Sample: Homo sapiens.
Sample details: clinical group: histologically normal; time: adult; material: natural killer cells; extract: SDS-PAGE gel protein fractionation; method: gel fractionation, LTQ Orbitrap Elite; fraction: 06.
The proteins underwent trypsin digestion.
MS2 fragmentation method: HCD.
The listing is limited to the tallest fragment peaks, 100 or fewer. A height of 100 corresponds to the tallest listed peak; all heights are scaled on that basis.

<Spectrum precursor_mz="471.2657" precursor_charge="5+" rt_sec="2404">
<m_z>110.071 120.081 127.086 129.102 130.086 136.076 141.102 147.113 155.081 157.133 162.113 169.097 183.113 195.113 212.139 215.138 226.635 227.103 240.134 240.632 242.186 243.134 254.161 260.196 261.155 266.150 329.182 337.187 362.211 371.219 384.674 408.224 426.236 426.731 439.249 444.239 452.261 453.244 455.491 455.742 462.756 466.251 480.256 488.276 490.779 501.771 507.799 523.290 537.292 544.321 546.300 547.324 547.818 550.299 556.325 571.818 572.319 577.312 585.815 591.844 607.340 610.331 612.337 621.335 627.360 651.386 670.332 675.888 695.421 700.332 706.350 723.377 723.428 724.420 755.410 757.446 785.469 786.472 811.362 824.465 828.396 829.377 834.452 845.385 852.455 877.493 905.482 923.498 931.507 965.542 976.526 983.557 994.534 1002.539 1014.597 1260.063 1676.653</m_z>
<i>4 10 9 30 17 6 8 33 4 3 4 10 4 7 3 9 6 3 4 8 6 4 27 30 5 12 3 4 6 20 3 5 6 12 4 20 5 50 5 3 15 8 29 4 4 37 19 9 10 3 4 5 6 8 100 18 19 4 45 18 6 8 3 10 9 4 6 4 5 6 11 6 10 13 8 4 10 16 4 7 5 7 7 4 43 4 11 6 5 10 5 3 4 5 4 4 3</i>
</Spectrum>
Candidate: RPPEPEKAPPAAPTRPSALELK
Assignment confidence: very high, 99%
Chemical formula: C105H174N30O31
Calculated mass: 2351.2961 Da
Error: -1.7 ppm
Protein: Formin-like protein 1 (FMNL1, O95466)
Protein positions: 458-479
Protein's organism: Homo sapiens
Precursor neutral mass: 2351.292 Da
Order not fixed by the main ion series: R1-P2, P3-E4, T14-R15, P16-E20
Annotated peaks: y1-H2O = 129.10, y1-NH3 = 130.09, internal AP-CO = 141.10, y1 = 147.11, internal AP = 169.10, internal PP = 195.11, internal LE-CO = 215.14, internal PE = 227.10, internal PAA = 240.13, b4²⁺ = 240.63, y2-H2O = 242.19, internal LE = 243.13, b2 = 254.16, y2 = 260.20, internal APP = 266.15, internal EKA = 329.18, internal APPA = 337.19, y10³⁺ = 371.22, internal PEKA = 426.24, b8-H2O²⁺ = 444.24, a4 = 452.26, b8²⁺ = 453.24, b4 = 480.26, b9²⁺ = 501.77, y9²⁺ = 507.80, internal PEKAP = 523.29, y10-H2O²⁺ = 547.32, y10-NH3²⁺ = 547.82, b10²⁺ = 550.30, y10²⁺ = 556.33, b5 = 577.31, b11²⁺ = 585.82, y11²⁺ = 591.84, internal PTRPSA = 610.33, b12²⁺ = 621.34, y12²⁺ = 627.36, y13²⁺ = 675.89, b6 = 706.35, y14²⁺ = 724.42, y7 = 757.45, b7 = 834.45, a8 = 877.49, b8 = 905.48, b9 = 1002.54, y9 = 1014.60